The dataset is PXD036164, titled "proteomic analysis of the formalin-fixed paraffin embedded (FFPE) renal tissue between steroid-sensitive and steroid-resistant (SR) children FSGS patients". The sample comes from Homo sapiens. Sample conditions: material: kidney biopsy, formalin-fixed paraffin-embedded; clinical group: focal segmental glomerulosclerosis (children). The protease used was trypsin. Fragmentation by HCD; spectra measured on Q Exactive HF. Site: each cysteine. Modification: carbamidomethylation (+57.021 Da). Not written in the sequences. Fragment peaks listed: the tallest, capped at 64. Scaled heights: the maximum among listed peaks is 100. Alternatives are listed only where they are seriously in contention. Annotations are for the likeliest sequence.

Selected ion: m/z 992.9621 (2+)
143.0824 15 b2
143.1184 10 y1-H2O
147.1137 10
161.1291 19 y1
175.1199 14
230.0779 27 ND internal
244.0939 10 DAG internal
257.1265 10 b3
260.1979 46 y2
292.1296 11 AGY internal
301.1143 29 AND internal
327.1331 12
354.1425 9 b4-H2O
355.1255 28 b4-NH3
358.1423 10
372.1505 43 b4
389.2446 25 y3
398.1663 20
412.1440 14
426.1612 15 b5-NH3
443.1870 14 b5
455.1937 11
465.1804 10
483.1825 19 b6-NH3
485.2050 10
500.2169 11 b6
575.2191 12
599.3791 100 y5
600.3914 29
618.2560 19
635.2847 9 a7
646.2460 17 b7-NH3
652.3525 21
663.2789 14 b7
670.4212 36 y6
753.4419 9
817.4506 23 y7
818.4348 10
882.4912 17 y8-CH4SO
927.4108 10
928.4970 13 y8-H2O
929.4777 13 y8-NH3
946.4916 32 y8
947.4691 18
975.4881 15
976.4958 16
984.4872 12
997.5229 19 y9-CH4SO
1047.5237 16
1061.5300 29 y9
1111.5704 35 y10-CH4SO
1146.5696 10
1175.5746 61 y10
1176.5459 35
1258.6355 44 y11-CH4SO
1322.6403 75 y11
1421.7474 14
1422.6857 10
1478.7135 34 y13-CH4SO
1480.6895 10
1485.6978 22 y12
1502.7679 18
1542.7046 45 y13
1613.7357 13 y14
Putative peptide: AANDAGYFNDEM(+15.99)APIEVK(+14.02) [90%]
Formula: C86H129N21O31S
Monoisotopic mass: 1983.8884 Da
Mass error: +10.7 ppm
Share of listed intensity explained: 72%
From protein: 3-ketoacyl-CoA thiolase, mitochondrial (ACAA2, P42765)
Location: 192-209
Neutral mass: 1983.910 Da
Order taken from the database: P14-I15